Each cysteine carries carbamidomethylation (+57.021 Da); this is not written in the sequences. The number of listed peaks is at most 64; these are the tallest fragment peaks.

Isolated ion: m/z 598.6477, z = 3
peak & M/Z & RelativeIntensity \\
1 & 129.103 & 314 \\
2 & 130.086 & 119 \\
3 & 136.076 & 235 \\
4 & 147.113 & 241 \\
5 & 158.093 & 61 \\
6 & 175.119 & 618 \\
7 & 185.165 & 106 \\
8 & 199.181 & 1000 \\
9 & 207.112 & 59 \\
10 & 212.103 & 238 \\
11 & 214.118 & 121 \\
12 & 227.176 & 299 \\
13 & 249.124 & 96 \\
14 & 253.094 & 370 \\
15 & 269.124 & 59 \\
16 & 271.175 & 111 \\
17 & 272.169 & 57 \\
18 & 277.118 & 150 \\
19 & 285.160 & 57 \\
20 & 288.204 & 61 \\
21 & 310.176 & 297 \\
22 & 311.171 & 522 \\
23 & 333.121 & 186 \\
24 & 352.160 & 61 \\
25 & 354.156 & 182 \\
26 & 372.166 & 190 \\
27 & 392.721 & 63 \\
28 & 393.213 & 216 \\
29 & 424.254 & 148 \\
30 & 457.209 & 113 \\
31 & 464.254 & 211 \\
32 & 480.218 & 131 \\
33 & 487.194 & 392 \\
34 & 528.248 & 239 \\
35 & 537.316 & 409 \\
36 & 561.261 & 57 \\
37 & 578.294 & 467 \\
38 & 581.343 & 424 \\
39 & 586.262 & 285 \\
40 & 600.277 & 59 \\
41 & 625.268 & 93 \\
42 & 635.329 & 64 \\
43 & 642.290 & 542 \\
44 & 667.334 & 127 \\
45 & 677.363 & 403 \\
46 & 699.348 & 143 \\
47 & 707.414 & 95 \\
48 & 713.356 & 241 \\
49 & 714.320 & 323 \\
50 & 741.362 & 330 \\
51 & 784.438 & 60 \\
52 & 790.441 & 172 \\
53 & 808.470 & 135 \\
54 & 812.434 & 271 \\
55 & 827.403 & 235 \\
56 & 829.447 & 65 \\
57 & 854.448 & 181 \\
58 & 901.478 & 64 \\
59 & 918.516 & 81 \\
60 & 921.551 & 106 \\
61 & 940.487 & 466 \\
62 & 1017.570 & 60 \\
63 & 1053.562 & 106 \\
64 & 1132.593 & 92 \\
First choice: LLSFHDVQIVNAM[Oxidation]YK (0.99)
Mods: oxidation on M13
Molecular formula: C82H128N20O23S
Monoisotopic mass: 1792.9182 Da
Precursor error: +1.7 ppm
Matched intensity: 60%
Observed mass: 1792.921 Da
Residues the ladder does not order: S3-F4, H5-D6
Peaks accounted for: y1-H2O+ at 129.103; y1-NH3+ at 130.086; Y immonium at 136.076; y1+ at 147.113; a2+ at 199.181; b2+ at 227.176; y2+ at 310.176; int. NAM[Oxidation] at 333.121; int. HDV at 352.160; int. SFH-H2O at 354.156; int. SFH at 372.166; y3-CH4SO+ at 393.213; y3+ at 457.209; y4-CH4SO+ at 464.254; int. HDVQ at 480.218; int. SFHD at 487.194; y4+ at 528.248; y5-CH4SO+ at 578.294; y5-NH3+ at 625.268; y11-CH4SO++ at 635.329; y5+ at 642.290; y11++ at 667.334; y6-CH4SO+ at 677.363; b6+ at 713.356; y6+ at 741.362; a7+ at 784.438; y7-CH4SO+ at 790.441; b7+ at 812.434; y7+ at 854.448; b8+ at 940.487; y9-CH4SO+ at 1017.570; b9+ at 1053.562; y10-CH4SO+ at 1132.593

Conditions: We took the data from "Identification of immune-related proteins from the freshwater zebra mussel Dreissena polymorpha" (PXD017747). Sample origin: Dreissena polymorpha. Proteins were proteolysed with trypsin. Source instrument: Q Exactive HF.